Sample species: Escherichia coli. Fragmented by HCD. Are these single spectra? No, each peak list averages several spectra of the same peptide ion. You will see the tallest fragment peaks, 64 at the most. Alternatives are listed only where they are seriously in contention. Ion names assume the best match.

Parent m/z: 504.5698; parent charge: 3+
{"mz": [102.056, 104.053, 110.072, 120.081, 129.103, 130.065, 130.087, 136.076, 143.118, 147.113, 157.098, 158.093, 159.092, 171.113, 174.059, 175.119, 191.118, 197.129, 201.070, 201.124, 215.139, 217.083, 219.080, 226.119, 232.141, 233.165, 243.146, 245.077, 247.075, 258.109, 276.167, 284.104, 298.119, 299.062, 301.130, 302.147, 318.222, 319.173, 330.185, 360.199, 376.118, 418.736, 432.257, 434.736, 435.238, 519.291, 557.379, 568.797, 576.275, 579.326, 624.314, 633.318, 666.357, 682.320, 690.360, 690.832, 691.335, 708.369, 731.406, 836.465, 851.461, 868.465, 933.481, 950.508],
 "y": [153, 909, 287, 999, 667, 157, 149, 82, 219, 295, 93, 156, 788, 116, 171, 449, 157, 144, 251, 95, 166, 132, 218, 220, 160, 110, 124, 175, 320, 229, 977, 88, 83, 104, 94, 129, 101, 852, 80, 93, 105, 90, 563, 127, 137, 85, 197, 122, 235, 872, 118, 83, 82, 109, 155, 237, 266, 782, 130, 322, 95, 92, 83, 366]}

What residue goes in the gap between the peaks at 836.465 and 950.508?
The residue mass of asparagine (N) is 114.043, which matches the gap of 114.043.

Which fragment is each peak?
175.119 -> y1 +R, 232.141 -> y2 +G, 319.173 -> y3 +S, 432.257 -> y4 +I, 579.326 -> y5 +F, 708.369 -> y6 +E, 836.465 -> y7 +K, 418.736 -> y7++, 950.508 -> y8 +N, 568.797 -> y9++ +W, 633.318 -> y10++ +E, 690.832 -> y11++ +D, 247.075 -> b2 +MD, 376.118 -> b3 +E, 158.093 -> y1-NH3, 302.147 -> y3-NH3, 690.360 -> y6-H2O, 933.481 -> y8-NH3, 624.314 -> y10-H2O++, 682.320 -> y11-NH3++, 219.080 -> a2, 201.124 -> internal IS, 217.083 -> internal DE-CO, 243.146 -> internal NK, 245.077 -> internal DE, 301.130 -> internal WN, 102.056 -> imm E, 104.053 -> imm M, 120.081 -> imm F, 159.092 -> imm W, 691.335 -> y11++ M+1

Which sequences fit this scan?
MDEWNKEFISGR
Probability: 0.99
Other candidates: none close

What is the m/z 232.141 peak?
The ion y2 accounts for m/z 232.141: the last 2 residues (GR), charge 1+.